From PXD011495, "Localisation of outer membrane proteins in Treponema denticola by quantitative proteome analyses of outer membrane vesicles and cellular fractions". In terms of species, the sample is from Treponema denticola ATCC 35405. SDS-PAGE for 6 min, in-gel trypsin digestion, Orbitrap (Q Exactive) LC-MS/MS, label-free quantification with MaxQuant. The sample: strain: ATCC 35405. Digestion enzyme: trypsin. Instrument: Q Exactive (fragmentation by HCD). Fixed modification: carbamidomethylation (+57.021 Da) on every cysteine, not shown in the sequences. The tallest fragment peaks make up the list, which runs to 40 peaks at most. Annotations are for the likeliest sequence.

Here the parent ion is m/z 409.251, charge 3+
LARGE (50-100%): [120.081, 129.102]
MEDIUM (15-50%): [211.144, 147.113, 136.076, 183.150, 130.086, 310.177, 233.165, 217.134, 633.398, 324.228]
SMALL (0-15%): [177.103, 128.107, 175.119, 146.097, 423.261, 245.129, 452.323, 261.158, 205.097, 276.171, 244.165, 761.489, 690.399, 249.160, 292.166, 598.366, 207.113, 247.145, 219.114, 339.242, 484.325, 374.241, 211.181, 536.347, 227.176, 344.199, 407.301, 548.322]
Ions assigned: 147.11 y1, 310.18 y2, 423.26 y3, 536.35 y4, 633.40 y5, 761.49 y6, 261.16 b2, 690.40 b6, 129.10 y1-H2O, 130.09 y1-NH3, 292.17 y2-H2O, 548.32 y9-NH3²⁺, 233.17 a2, 177.10 internal FG-CO, 183.15 internal PL-CO, 205.10 internal FG, 211.14 internal PL, 227.18 internal LI, 276.17 internal FK, 324.23 internal PLI, 339.24 internal KPL, 452.32 internal KPLI, 120.08 imm(F), 136.08 imm(Y)
Assignment: IFGFKPLIYK (very high, 99%)
Elemental formula: C64H96N12O12
Backbone bonds with an ion: 7 of 9
From protein: Galactokinase, putative (TDE_2298, Q73KC0)
Organism: Treponema denticola